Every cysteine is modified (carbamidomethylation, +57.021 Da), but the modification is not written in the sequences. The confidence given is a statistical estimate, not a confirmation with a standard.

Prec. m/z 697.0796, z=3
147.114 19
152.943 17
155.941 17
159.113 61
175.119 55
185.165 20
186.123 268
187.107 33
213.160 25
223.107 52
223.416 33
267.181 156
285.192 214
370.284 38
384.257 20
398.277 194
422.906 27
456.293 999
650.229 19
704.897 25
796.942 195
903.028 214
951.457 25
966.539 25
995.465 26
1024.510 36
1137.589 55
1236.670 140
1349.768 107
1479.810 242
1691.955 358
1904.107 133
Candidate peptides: {"GKVIVIAATNRPNAIDPALR": "99%"}
Modifications: none
Monoisotopic mass: 2088.2168 Da
Intensity explained: 86%
Backbone bonds with an ion: 10 of 19
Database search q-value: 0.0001
Taxon: Nitrososphaera viennensis
Observed mass: 2088.217 Da
Residues whose order the peaks leave open: G1-K2, A8-T9, N10-R11, P12-D16, P17-L19
Peak annotations:
175.119: y1
185.165: internal VI-CO
186.123: b2
213.160: internal VI
267.181: b3-H2O
285.192: b3
370.284: a4
398.277: b4
456.293: y4
704.897: y13²⁺
796.942: y15²⁺
903.028: y17²⁺
966.539: y9
1236.670: y11
1479.810: y14
1691.955: y16
1904.107: y18

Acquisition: Sample: Nitrososphaera viennensis EN76. Digestion: trypsin. Acquired on Q Exactive Plus. Note that fragments of known charge are reported as if singly charged.